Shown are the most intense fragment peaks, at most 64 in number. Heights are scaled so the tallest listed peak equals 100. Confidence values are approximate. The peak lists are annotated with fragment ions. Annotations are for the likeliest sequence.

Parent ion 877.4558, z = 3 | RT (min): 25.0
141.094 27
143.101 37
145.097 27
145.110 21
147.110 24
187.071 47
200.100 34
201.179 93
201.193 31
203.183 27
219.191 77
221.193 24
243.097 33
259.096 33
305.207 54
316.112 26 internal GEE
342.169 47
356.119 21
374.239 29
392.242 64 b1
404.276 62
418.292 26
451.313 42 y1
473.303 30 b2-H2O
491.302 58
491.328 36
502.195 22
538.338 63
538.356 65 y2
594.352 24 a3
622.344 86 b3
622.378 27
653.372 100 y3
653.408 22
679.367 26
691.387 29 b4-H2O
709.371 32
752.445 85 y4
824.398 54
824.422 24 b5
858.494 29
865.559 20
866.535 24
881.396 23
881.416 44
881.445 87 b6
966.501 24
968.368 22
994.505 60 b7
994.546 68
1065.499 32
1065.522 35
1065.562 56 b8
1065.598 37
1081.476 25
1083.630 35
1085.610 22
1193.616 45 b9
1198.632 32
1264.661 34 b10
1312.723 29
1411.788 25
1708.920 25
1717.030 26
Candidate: (+304.21)-SVMSN(+0.98)GIAQAGEEDALVDSK(+304.21) (firm)
Modifications: an iTRAQ 8-plex tag on the N-terminus, deamidation on N5 and an iTRAQ 8-plex tag on K20
Bond coverage: 12 of 19
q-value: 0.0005
Residues the ladder does not order: V2-M3, S4-N5, G11-L16

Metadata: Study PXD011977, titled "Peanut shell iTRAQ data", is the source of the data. The biological material was derived from Arachis hypogaea. Sample details: run type: fraction series; material: shell; extract: high-pH reversed-phase peptide fraction; itraq channels: mixed treatment conditions. Digestion: trypsin. Instrument used: TripleTOF 5600.